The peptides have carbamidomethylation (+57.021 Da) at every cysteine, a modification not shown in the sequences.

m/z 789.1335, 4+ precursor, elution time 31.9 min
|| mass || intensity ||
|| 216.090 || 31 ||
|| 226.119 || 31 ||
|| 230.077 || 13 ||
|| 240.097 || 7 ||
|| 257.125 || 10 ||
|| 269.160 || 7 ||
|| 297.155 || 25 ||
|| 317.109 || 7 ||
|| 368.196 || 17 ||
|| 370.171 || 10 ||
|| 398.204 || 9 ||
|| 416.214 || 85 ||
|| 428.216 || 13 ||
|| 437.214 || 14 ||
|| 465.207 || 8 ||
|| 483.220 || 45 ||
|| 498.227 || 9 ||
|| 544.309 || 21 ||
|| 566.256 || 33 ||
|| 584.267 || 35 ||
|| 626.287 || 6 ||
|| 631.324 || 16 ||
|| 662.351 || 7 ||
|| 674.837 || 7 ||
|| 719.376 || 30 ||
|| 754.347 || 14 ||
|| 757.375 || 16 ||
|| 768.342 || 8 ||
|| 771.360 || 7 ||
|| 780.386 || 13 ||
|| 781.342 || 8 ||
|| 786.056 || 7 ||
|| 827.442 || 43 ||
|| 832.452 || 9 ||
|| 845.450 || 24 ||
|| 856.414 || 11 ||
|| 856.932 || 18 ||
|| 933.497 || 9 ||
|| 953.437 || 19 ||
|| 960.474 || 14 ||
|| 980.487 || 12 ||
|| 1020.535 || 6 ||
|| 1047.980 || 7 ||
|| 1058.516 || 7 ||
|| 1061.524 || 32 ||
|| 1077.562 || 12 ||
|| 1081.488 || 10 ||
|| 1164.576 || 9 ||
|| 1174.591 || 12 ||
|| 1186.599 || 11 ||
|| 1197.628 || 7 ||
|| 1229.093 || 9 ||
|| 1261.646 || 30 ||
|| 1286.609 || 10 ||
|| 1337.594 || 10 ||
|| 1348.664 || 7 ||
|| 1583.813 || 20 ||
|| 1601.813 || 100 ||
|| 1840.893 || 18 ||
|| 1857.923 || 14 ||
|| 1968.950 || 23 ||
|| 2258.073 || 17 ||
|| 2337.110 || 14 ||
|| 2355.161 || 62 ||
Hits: {"NTPGAAADTPSGQQQQPSDKITDW(+15.99)VKPGDK": "40%"}
Observed mass: 3152.505 Da
What each peak is: 226.119 -> int(QP); 257.125 -> int(QQ); 297.155 -> int(PGAA); 370.171 -> b(4); 398.204 -> y(4)-H2O; 416.214 -> y(4); 428.216 -> int(PSDK); 483.220 -> int(PGAAAD); 498.227 -> int(PSGQQ); 544.309 -> y(5); 566.256 -> b(7)-NH3; 626.287 -> int(PSGQQQ); 781.342 -> b(9)-H2O; 827.442 -> y(7)-H2O; 845.450 -> y(7); 856.932 -> y(15)-NH3++; 960.474 -> y(8); 1061.524 -> y(9); 1583.813 -> y(14)-H2O; 1601.813 -> y(14); 1840.893 -> y(16)-NH3; 1857.923 -> y(16); 1968.950 -> y(17)-NH3; 2258.073 -> y(20); 2355.161 -> y(21)

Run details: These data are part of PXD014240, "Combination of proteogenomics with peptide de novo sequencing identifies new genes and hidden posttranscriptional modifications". Taxonomy: Sordaria macrospora. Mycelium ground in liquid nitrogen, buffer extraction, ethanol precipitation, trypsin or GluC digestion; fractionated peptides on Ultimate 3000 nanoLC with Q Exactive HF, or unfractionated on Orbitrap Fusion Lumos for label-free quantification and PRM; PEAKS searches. Enzyme used for proteolysis: trypsin.